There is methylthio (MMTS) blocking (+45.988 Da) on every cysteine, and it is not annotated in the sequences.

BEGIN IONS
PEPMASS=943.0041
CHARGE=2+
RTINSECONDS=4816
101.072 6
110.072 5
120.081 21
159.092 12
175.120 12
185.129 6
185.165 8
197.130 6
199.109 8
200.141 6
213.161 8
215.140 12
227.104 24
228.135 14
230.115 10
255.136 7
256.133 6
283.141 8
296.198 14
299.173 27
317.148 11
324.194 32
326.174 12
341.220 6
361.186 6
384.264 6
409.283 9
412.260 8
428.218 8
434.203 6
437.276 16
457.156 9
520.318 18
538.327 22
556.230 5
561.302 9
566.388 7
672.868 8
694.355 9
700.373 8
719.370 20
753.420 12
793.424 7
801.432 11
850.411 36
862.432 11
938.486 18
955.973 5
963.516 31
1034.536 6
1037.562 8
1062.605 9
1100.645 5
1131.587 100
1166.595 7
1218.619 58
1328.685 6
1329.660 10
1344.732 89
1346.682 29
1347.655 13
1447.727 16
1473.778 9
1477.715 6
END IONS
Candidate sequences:
1) ALNLEPGQVGIVLFGSDR - fairly high
Modifications: none; Theoretical neutral mass: 1884.0105 Da; Mass error: -8.9 ppm; Matched intensity: 25%; Bonds covered: 9 of 17; Protein: ATP synthase subunit alpha, mitochondrial (ATP1, P07251); Species: Saccharomyces cerevisiae; Observed mass: 1883.994 Da; Specificity: one end was not made by the enzyme
Peak assignments:
y(1) 175.120
y(4) 434.203
y(6) 694.355
y(7) 793.424
y(10) 1062.605
y(13) 1344.732
y(13)^2 672.868
y(14) 1473.778
b(2) 185.129
b(3) 299.173
b(4) 412.260
a(4) 384.264
PGQ internal 283.141
LNL internal 341.220
immonium Q 101.072
immonium F 120.081

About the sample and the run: The biological source of the sample is Saccharomyces cerevisiae. Sample details: material: mitochondria; method: Orbitrap Exploris 480, DDA positive mode. The peptides come from proteins digested with trypsin.